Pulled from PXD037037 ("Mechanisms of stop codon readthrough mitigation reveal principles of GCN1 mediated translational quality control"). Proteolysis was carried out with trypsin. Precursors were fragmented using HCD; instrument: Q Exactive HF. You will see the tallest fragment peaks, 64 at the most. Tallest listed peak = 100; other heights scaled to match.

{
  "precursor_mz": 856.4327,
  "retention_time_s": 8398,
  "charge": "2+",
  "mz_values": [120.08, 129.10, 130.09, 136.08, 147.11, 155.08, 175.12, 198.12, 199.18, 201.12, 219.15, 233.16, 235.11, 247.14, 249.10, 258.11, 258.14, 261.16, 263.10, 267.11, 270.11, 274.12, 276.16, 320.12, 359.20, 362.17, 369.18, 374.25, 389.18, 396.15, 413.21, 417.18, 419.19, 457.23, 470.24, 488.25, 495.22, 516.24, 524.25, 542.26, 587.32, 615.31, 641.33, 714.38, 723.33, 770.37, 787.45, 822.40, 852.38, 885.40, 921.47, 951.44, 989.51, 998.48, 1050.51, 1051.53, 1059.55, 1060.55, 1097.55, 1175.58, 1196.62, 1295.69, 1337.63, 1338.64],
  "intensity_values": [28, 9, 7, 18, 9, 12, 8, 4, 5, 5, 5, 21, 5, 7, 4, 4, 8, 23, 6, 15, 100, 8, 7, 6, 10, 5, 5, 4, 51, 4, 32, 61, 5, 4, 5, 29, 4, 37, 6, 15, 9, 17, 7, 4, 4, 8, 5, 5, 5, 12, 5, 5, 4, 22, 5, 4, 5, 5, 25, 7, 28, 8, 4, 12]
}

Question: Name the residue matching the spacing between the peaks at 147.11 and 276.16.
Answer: Between the peaks lies a gap of 129.05, matching glutamate (E), for which the residue mass is 129.04.

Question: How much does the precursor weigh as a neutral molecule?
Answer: The value is 1710.851 Da, the product of (m/z − 1.00728) and 2.

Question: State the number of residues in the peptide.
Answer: Its length is 15 residues.

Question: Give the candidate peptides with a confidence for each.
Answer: PGDFVVVLDEVEHEK, confident

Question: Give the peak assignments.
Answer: 120.08 -> imm F | 129.10 -> y1-H2O | 130.09 -> y1-NH3 | 147.11 -> y1 | 155.08 -> b2 | 219.15 -> internal FV-CO | 235.11 -> internal DF-CO | 247.14 -> internal FV | 249.10 -> internal EH-H2O | 258.14 -> y2-H2O | 263.10 -> internal DF | 267.11 -> internal EH | 270.11 -> b3 | 276.16 -> y2 | 320.12 -> internal GDF | 362.17 -> internal DFV | 389.18 -> a4 | 396.15 -> internal EHE | 413.21 -> y3 | 417.18 -> b4 | 419.19 -> internal GDFV | 457.23 -> internal VLDE | 488.25 -> a5 | 495.22 -> internal EVEH | 516.24 -> b5 | 524.25 -> y4-H2O | 542.26 -> y4 | 615.31 -> b6 | 641.33 -> y5 | 714.38 -> b7 | 770.37 -> y6 | 885.40 -> y7 | 998.48 -> y8 | 1097.55 -> y9 | 1196.62 -> y10 | 1295.69 -> y11

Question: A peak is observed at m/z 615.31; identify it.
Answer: The ion b6 accounts for m/z 615.31: the first 6 residues (PGDFVV), charge 1+.

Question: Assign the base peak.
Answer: The peak at m/z 270.11 is assigned to b3, which represents the first 3 residues (PGD), charge 1+.

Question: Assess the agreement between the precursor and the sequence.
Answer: Computed m/z 856.4305, giving +2.6 ppm error.

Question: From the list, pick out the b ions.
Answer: b2, b3, b4, b5, b6 and b7.